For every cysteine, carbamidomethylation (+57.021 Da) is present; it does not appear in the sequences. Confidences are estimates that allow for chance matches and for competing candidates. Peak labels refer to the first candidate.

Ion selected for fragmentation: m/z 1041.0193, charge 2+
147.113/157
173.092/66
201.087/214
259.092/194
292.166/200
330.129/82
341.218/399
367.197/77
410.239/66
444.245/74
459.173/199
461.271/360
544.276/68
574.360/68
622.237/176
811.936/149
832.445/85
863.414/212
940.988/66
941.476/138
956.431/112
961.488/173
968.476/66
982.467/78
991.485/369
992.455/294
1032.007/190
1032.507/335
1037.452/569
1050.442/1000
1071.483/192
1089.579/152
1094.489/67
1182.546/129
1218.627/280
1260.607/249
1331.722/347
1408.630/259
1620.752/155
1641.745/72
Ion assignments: 147.113 = y1+ +K, 461.271 = y4+ +SNL, 574.360 = y5+ +I, 832.445 = y7+ +EE, 961.488 = y8+ +E, 1089.579 = y9+ +K, 1218.627 = y10+ +E, 1331.722 = y11+ +L, 811.936 = y13++ +YK, 940.988 = y15++ +EE, 201.087 = b2+ +AE, 330.129 = b3+ +E, 459.173 = b4+ +E, 622.237 = b5+ +Y, 863.414 = b7+ +KL, 992.455 = b8+ +E, 1620.752 = b13+, 444.245 = y4-NH3+, 173.092 = a2+, 1032.007 = precursor-H2O++, 1032.507 = precursor-NH3++, 259.092 = internal EE, 292.166 = internal YK
Best hit: AEEEYKLEKEEEISNLK (prob. 99%)
Mods: none; Organism: Homo sapiens; Precursor neutral mass: 2080.024 Da

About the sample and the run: Species: Homo sapiens. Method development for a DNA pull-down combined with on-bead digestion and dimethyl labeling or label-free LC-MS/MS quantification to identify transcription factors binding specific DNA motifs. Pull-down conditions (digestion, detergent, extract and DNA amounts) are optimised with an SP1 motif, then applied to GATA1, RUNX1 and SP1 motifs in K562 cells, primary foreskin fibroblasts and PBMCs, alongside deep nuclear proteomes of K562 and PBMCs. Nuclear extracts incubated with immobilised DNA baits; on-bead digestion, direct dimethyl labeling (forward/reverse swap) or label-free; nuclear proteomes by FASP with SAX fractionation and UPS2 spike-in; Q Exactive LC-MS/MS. Conditions of this sample: material: peripheral blood mononuclear cell nuclear extract; treatment: none (nuclear proteome); extract: nuclear extract, FASP digest; method: label-free, SAX fractionation; fraction: SAX pH 3. Protease: trypsin. Fragmentation = HCD.